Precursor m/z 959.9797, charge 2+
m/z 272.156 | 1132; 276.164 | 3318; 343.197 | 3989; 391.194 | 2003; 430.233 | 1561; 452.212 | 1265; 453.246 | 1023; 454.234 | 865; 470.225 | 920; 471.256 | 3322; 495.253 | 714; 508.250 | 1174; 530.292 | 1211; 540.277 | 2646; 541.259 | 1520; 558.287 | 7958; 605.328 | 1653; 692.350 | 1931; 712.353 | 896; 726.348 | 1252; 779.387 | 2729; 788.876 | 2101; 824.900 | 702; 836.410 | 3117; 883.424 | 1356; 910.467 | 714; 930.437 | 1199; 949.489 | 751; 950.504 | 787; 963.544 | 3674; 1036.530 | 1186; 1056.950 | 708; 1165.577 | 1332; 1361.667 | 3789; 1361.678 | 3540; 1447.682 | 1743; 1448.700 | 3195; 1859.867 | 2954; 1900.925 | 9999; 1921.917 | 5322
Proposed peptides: {"GTLAQSPGGNSLGSSTLDTR": "99%"}
Calculated mass: 1917.9392 Da
Error: +2.9 ppm
Matched intensity: 57%
Organism: Caulobacter vibrioides
Stretches of unproven order: G1-L3, P7-G8, G9-N10, T16-L17, T19-R20
Annotation:
* 272.156 = b3
* 276.164 = y2
* 343.197 = b4
* 391.194 = y3
* 453.246 = b5-H2O
* 454.234 = b5-NH3
* 471.256 = b5
* 530.292 = a6
* 540.277 = b6-H2O
* 541.259 = b6-NH3
* 558.287 = b6
* 605.328 = y5
* 692.350 = y6
* 712.353 = b8
* 779.387 = y7
* 788.876 = y16 2+
* 836.410 = y8
* 883.424 = b10
* 949.489 = y9
* 1036.530 = y10
* 1361.667 = y14
* 1448.700 = y15

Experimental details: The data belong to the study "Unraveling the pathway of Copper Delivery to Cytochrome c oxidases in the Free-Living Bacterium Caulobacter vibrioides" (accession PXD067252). The sample originates from Caulobacter vibrioides NA1000. Protease for the digest: trypsin. The mass spectrometer was timsTOF Pro.